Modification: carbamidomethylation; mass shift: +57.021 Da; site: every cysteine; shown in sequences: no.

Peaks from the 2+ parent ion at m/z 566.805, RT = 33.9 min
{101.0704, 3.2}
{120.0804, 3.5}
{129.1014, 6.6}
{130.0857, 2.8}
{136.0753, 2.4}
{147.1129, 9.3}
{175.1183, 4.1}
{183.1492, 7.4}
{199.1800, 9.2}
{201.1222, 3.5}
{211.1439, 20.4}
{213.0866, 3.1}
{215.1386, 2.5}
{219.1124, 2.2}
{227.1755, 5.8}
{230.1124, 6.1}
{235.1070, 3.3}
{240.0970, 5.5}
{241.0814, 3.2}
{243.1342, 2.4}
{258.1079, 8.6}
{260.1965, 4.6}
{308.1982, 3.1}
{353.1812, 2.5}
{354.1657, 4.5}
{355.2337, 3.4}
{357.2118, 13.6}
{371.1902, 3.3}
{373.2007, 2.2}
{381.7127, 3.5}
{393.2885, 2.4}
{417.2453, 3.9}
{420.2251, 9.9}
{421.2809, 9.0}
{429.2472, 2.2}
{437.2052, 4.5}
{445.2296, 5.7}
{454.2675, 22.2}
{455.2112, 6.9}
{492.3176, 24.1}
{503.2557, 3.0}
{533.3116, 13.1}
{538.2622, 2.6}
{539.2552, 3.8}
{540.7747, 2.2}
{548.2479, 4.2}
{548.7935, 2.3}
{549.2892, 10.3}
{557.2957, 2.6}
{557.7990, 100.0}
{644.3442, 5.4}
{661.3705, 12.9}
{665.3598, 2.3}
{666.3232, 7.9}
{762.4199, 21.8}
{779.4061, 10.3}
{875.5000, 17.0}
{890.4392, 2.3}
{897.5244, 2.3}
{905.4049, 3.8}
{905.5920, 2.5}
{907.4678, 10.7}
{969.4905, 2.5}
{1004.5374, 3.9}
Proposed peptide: QELTQLCLK
Certainty: very strong
Modifications: only the fixed ones; Elemental formula: C48H85N13O16S; Order taken from the database: none
Annotated peaks:
- a1, 101.0704
- y1-18, 129.1014
- y1-17, 130.0857
- y1, 147.1129
- internal-LT, 215.1386
- a2, 230.1124
- b2-18, 240.0970
- b2-17, 241.0814
- internal-EL, 243.1342
- b2, 258.1079
- y2, 260.1965
- b3-18, 353.1812
- b3-17, 354.1657
- b3, 371.1902
- y6-17(2+), 373.2007
- y6(2+), 381.7127
- y3, 420.2251
- y7-18(2+), 429.2472
- b4-17, 455.2112
- y4, 533.3116
- prec-18(2+), 557.7990
- y5-17, 644.3442
- y5, 661.3705
- y6, 762.4199
- y7, 875.5000
- y8, 1004.5374

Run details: Frag. method: HCD. These are synthetic peptides, not a digest.